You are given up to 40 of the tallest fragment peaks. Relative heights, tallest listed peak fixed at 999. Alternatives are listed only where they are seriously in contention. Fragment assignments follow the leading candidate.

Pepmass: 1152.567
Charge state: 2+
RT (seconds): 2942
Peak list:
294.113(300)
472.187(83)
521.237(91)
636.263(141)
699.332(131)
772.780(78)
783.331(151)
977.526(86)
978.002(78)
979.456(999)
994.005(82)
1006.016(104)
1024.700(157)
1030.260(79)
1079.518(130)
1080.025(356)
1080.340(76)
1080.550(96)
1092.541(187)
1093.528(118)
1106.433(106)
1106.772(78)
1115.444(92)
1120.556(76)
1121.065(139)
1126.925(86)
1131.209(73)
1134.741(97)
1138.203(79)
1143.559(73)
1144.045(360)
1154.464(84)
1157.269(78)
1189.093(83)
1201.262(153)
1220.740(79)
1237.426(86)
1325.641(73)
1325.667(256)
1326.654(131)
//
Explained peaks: {"y2+ +M(ox)Q": 294.113, "y4+ +NL": 521.237, "y5+ +D": 636.263, "y6+ +F": 783.331, "y8+ +PV": 979.456, "y9+ +L": 1092.541, "b6+": 699.332, "b12+": 1325.667, "b18++": 1006.016, "b19++ +M(ox)": 1079.518, "precursor-CH4SO++": 1120.556, "precursor-H2O++": 1143.559, "precursor-NH3++": 1144.045, "precursor-CH4SO++ iso1": 1121.065}
Match: MGYPHISVNNVLPVFDNLM(ox)Q - fairly confident, 90%
Mods: oxidation on M19 | Formula: C103H158N26O30S2 | Calculated mass: 2303.1079 Da | Explained intensity: 54% | Bond coverage: 8 of 19 | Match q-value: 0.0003 | Residues the ladder does not order: M1-I6, S7-V11, P13-V14, N17-L18

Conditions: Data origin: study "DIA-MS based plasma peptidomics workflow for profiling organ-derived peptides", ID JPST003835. Sampled organism(s): Mus musculus. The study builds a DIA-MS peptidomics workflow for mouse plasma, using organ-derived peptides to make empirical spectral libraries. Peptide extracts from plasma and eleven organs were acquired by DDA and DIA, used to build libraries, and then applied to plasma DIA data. Sample details: material: muscle; extract: endogenous peptide extract. Data were acquired on peptides that had not been treated with a protease. The experiment used timsTOF HT as its mass spectrometer.